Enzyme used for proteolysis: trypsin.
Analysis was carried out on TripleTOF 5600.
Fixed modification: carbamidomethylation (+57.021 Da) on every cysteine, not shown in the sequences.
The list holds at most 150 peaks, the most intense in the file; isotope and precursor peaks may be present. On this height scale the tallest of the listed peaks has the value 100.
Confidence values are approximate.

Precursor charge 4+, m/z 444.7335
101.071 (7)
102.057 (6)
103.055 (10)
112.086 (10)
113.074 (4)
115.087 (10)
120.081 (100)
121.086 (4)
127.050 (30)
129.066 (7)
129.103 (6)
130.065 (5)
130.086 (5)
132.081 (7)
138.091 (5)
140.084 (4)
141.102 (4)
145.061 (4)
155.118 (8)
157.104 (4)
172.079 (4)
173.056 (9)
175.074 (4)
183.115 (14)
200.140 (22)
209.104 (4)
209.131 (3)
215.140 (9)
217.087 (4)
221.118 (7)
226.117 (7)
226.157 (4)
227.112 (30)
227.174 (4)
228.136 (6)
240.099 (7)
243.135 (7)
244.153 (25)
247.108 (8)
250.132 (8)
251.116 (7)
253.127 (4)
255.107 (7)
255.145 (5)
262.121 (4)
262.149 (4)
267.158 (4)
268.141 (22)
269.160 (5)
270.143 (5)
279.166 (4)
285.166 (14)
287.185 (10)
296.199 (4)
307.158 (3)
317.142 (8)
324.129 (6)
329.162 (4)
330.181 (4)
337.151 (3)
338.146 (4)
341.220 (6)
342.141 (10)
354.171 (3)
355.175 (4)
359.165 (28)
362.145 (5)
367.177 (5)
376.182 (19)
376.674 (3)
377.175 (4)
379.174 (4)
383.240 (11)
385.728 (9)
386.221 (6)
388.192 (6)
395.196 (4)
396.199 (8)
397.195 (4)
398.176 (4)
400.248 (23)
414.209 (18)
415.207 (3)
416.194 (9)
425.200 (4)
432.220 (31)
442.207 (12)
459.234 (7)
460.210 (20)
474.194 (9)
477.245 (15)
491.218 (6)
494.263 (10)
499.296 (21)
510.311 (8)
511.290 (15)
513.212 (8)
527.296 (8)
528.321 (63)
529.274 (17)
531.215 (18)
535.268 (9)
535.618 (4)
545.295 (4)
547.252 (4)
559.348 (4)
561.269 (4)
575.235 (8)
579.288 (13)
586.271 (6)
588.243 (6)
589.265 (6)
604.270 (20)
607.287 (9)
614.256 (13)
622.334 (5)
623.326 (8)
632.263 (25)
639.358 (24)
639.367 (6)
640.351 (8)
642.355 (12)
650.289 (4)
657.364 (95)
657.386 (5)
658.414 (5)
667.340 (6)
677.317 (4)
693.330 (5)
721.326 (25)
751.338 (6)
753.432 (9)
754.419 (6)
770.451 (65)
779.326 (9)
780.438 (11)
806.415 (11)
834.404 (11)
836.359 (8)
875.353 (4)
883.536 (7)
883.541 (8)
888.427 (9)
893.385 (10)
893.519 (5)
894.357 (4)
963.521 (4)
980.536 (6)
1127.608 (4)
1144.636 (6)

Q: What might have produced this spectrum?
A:
* GDSRDTFNLLEQRPK (99%)

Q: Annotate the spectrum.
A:
ion	m/z
Imm-F	120.081
y5	657.364
y6	770.451
y4	528.321
int(DSR)	359.165
b6	632.263
y5-H2O	639.358
y8++	499.296
a6	604.270
b5	531.215
int(EQR)	414.209
y4-NH3	511.290
b6-H2O	614.256
y3-NH3	383.240
Imm-R-NH3	112.086
b8	893.385
b2	173.056
y6-NH3	753.432
y6++	385.728
int(DSRD)	474.194
b7	779.326
b4	416.194
y4-H2O	510.311
y5-NH3	640.351
b5-H2O	513.212
int(EQR-H2O)	396.199
int(LEQR)	527.296
Imm-Q	101.071
y7	883.536
a7	751.338
y9	1144.636
y1-H2O	129.103
int(NLL)	341.220
a4	388.192
y8-NH3	980.536
y1-NH3	130.086
a2	145.061
y2-H2O	226.157
Imm-F iso1	121.086
b4-H2O	398.176
b8-H2O	875.353
y9-NH3	1127.608